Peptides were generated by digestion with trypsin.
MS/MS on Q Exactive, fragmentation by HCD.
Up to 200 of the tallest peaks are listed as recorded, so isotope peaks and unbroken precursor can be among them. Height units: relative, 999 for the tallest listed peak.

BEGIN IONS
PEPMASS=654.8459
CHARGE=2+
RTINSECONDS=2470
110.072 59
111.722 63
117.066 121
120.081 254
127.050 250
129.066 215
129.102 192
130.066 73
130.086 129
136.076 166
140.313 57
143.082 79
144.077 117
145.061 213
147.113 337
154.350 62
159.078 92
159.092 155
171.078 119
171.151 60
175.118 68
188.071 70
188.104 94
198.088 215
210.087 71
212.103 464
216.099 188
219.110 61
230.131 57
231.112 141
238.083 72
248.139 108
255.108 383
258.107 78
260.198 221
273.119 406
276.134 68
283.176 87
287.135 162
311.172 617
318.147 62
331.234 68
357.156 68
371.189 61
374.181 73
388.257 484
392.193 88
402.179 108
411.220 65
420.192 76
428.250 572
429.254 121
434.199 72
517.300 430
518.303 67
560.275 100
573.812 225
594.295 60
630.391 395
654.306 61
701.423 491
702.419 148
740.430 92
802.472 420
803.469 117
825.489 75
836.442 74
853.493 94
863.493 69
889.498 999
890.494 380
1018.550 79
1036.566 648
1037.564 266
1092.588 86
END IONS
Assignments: 147.113 y1 +K | 260.198 y2 +L | 331.234 y3 +A | 388.257 y4 +G | 517.300 y5 +E | 630.391 y6 +L | 701.423 y7 +A | 802.472 y8 +T | 889.498 y9 +S | 1036.566 y10 +F | 145.061 b2 +GS | 273.119 b3 +Q | 420.192 b4 +F | 129.102 y1-18 | 130.086 y1-17 | 1018.550 y10-18 | 573.812 y11-18^2+ | 127.050 b2-18 | 255.108 b3-18 | 402.179 b4-18 | 117.066 a2 | 392.193 a4 | 129.066 int GA | 188.104 int SQ-28 | 198.088 int SQ-18 | 216.099 int SQ | 248.139 int QF-28 | 258.107 int EGA | 276.134 int QF | 120.081 imm(F) | 518.303 y5 M+1 | 803.469 y8 M+1 | 890.494 y9 M+1 | 1037.564 y10 M+1
Top candidate: GSQFSTALEGALK
Confidence: 99%
Formula: C57H93N15O20; Calculated mass: 1307.6721 Da; Error: +3.9 ppm; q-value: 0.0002; Source protein: glutamine--fructose-6-phosphate transaminase (isomerizing) (BJF96_g2145, A0A2J8DGY3); Neutral mass: 1307.677 Da; Residues whose order the peaks leave open: G1-S2